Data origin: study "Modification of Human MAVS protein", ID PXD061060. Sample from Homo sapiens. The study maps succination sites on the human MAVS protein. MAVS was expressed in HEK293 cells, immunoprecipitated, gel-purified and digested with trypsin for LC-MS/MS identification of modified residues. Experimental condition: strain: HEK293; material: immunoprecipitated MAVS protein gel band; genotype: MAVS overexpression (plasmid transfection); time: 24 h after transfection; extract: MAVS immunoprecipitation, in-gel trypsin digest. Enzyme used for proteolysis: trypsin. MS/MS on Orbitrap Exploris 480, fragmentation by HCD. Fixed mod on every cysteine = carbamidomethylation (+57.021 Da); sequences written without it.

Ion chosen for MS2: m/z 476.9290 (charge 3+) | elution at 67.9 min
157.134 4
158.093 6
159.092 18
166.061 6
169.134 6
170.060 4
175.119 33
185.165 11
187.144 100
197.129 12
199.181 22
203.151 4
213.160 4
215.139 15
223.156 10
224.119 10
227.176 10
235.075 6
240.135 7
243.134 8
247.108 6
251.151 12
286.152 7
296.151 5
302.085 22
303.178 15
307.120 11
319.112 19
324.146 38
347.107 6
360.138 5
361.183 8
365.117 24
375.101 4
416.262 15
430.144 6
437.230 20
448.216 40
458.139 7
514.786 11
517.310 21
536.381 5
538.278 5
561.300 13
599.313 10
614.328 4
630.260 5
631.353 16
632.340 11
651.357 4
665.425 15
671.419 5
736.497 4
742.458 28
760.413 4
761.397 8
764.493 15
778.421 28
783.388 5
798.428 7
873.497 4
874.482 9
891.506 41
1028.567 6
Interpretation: TLWHLFNTLQR
ID confidence: near certain
Could also be: none in contention
Chemical formula: C67H101N19O16 | Precursor error: -1.5 ppm | Intensity explained: 57% | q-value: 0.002 | Protein match: Mitochondrial antiviral-signaling protein (MAVS, Q7Z434) | Protein's organism: Homo sapiens | Specificity: one end was not made by the enzyme | Residues the ladder does not order: T1-L2
Peak labels: 158.09 y1-NH3, 159.09 Imm-W, 175.12 y1, 187.14 a2, 197.13 b2-H2O, 215.14 b2, 223.16 int(HL-CO), 251.15 int(HL), 286.15 y2-NH3, 296.15 int(WH-CO), 303.18 y2, 324.15 int(WH), 416.26 y3, 437.23 int(LWH), 514.79 y8++, 517.31 y4, 538.28 b4, 599.31 y9-NH3++, 614.33 y5-NH3, 631.35 y5, 651.36 b5, 760.41 y6-H2O, 761.40 y6-NH3, 778.42 y6, 798.43 b6, 873.50 y7-H2O, 874.48 y7-NH3, 891.51 y7, 1028.57 y8